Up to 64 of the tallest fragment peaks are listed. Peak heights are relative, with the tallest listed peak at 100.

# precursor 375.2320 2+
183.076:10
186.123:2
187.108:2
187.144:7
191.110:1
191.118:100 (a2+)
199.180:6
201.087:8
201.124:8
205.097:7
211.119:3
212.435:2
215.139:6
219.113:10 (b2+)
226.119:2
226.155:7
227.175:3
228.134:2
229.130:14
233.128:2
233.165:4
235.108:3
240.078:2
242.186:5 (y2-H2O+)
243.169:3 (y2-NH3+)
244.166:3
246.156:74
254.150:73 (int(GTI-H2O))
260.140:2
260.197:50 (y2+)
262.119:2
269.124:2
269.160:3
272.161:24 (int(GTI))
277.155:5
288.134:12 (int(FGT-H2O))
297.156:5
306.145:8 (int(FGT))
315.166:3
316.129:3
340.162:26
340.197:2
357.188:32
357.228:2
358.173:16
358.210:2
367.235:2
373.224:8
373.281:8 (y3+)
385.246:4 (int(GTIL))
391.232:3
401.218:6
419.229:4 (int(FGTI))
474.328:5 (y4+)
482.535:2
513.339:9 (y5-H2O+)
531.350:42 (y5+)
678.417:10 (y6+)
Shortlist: {"AFGTILK": "almost certain, 99%"}
Molecular formula: C36H60N8O9 | Calculated monoisotopic mass: 748.4483 Da | Matched intensity: 55% | Protein's organism: Chlorobaculum tepidum | Residues the ladder does not order: L6-K7

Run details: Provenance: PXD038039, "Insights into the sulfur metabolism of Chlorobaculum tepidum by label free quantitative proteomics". organism=Chlorobaculum tepidum TLS. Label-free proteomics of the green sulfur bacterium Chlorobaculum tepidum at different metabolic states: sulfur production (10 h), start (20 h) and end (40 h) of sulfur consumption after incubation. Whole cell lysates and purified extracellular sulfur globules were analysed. Recorded for this sample: material: whole cell lysate; time: 40 hours post incubation. Digestion was done with trypsin. MS2 fragmentation method: HCD.